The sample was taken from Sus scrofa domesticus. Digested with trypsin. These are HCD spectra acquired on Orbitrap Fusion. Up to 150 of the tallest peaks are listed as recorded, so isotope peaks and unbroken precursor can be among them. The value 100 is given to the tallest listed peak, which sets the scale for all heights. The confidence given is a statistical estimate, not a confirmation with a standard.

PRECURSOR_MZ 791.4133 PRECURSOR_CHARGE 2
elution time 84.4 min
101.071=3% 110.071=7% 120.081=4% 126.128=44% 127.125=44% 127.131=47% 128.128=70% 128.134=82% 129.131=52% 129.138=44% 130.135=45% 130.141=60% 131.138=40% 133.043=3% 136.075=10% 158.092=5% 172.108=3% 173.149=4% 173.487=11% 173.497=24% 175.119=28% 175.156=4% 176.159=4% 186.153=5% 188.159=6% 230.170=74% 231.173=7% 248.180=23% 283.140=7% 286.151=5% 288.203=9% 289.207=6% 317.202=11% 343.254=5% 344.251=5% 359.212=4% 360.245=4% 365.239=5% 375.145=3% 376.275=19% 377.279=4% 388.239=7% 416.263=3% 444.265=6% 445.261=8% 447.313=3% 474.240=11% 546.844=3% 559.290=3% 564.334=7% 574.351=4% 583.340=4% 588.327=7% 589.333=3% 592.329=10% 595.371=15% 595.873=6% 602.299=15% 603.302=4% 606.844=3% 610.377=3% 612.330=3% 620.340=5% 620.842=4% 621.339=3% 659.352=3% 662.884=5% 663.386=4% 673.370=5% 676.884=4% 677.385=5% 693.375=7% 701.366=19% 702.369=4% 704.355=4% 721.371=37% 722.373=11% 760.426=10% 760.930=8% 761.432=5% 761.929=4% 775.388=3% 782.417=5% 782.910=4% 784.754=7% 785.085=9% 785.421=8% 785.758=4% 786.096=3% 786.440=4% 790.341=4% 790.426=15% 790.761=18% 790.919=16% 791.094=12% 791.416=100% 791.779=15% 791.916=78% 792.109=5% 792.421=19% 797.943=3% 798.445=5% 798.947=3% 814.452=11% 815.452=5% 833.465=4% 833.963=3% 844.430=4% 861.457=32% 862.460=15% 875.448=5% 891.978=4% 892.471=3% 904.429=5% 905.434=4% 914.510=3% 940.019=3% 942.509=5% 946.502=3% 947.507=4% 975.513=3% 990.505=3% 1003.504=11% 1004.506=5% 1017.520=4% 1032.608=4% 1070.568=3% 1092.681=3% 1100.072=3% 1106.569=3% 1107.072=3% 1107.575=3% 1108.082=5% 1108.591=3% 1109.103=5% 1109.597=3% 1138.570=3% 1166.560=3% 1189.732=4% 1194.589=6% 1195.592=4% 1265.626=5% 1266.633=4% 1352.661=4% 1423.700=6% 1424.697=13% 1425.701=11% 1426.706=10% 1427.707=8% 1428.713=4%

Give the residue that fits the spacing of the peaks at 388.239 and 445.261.
The gap is 57.022, which matches glycine (G), residue mass 57.021.

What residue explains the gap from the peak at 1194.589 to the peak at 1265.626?
Measured gap 71.037 versus residue mass 71.037: a match to alanine (A).

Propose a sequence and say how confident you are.
[TMT6plex]-SAGFEPGQYLQR
ID confidence: 99%

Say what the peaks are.
101.071 → imm Q
120.081 → imm F
126.128 → tag reporter
127.125 → tag reporter
127.131 → tag reporter
128.128 → tag reporter
128.134 → tag reporter
129.131 → tag reporter
129.138 → tag reporter
130.135 → tag reporter
130.141 → tag reporter
131.138 → tag reporter
136.075 → imm Y
158.092 → y1-NH3
175.119 → y1
230.170 → whole tag
231.173 → whole tag isotope
283.140 → int PGQ
286.151 → y2-NH3
317.202 → b1
360.245 → a2
388.239 → b2
416.263 → y3
445.261 → b3
559.290 → int PGQYL
564.334 → a4
592.329 → b4
693.375 → a5
721.371 → b5
722.373 → b5 isotope
782.417 → precursor-H2O++
791.416 → precursor++
791.916 → precursor++ isotope
792.421 → precursor++ 2nd isotope
844.430 → y7-NH3
861.457 → y7
862.460 → y7 isotope
875.448 → b7
975.513 → a8
990.505 → y8
1003.504 → b8
1004.506 → b8 isotope
1138.570 → a9
1166.560 → b9
1194.589 → y10
1195.592 → y10 isotope
1265.626 → y11
1266.633 → y11 isotope

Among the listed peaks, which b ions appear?
b1, b2, b3, b4, b5, b7, b8 and b9.

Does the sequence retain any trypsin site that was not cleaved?
Missed sites: 0.

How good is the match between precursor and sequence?
The expected m/z is 791.4148, making the error -1.9 ppm.

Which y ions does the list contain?
y1, y3, y7, y8, y10 and y11.